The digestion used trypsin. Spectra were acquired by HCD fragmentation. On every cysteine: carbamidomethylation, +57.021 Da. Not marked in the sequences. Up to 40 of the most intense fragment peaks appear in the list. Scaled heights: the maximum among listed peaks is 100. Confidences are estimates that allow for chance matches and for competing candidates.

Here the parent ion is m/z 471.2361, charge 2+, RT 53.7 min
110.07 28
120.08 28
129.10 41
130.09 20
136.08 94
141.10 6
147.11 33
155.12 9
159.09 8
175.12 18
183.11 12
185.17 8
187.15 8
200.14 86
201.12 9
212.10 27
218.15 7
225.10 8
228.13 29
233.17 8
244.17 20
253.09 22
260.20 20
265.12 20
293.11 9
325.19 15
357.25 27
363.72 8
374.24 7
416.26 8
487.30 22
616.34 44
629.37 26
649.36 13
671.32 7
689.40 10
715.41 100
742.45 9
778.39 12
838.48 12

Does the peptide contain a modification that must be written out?
Nope.

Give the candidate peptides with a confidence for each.
YEEYPLK
ID confidence: confident, 99%

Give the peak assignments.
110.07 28 ?
120.08 28 ?
129.10 41 y1-H2O
130.09 20 y1-NH3
136.08 94 Imm-Y
141.10 6 ?
147.11 33 y1
155.12 9 ?
159.09 8 ?
175.12 18 ?
183.11 12 ?
185.17 8 ?
187.15 8 ?
200.14 86 ?
201.12 9 ?
212.10 27 ?
218.15 7 ?
225.10 8 ?
228.13 29 ?
233.17 8 ?
244.17 20 ?
253.09 22 ?
260.20 20 y2
265.12 20 a2
293.11 9 b2
325.19 15 y5 2+
357.25 27 y3
363.72 8 ?
374.24 7 ?
416.26 8 ?
487.30 22 ?
616.34 44 ?
629.37 26 ?
649.36 13 y5
671.32 7 ?
689.40 10 ?
715.41 100 ?
742.45 9 ?
778.39 12 y6
838.48 12 ?